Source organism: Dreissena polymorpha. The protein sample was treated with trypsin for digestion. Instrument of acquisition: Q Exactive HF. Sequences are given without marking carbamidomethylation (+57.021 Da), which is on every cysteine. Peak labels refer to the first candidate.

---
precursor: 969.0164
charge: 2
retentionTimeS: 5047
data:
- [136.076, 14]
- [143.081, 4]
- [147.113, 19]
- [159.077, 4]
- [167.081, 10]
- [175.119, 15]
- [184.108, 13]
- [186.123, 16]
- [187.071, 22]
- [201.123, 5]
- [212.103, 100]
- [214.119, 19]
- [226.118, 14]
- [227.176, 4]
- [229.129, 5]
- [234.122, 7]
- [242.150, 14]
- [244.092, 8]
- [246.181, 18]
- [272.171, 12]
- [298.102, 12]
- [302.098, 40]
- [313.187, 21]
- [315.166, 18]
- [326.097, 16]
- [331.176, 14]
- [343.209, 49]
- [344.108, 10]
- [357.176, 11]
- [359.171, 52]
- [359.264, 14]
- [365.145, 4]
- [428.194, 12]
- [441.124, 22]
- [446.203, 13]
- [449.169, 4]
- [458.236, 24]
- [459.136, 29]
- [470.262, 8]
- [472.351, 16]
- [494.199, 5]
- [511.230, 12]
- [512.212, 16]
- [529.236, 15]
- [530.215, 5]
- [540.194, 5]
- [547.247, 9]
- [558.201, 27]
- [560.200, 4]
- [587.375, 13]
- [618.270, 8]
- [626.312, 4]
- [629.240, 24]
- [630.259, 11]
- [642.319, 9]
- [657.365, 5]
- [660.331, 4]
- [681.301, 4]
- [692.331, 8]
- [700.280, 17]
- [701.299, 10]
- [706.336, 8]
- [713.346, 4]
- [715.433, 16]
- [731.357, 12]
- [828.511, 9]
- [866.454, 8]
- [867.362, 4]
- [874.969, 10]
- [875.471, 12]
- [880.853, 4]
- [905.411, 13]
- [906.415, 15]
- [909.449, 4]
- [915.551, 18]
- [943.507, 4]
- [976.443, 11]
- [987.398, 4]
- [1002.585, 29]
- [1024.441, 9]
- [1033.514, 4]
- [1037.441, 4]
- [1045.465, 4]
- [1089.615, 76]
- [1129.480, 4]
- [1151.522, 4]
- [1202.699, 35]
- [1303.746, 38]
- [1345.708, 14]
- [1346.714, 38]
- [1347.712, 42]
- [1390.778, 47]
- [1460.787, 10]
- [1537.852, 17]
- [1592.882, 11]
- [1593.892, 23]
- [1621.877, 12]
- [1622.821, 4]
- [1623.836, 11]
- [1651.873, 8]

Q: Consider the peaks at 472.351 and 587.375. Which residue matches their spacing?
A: The separation is 115.024, consistent with aspartate (D) at residue mass 115.027.

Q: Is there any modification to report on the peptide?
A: No reportable modification.

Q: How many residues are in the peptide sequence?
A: Residue count: 18.

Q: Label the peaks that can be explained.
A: 147.11 is y1 | 246.18 is y2 | 359.26 is y3 | 472.35 is y4 | 587.38 is y5 | 715.43 is y6 | 828.51 is y7 | 915.55 is y8 | 1002.59 is y9 | 1089.62 is y10 | 1202.70 is y11 | 1303.75 is y12 | 1390.78 is y13 | 1537.85 is y14 | 1651.87 is y15 | 874.97 is y16++ | 547.25 is b5 | 866.45 is y16-NH3++ | 529.24 is b5-H2O | 530.22 is b5-NH3 | 357.18 is int(IQD) | 359.17 is int(PNF) | 446.20 is int(PNFS) | 470.26 is int(IQDL) | 660.33 is int(PNFSTL) | 875.47 is y16++ iso1

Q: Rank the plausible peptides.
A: STPNFSTLSSSIQDLLVK (0.99)

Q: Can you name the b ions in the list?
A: b5.

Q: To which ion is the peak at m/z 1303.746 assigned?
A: mz=1303.746; ion=y12; description=the last 12 residues (TLSSSIQDLLVK), charge 1+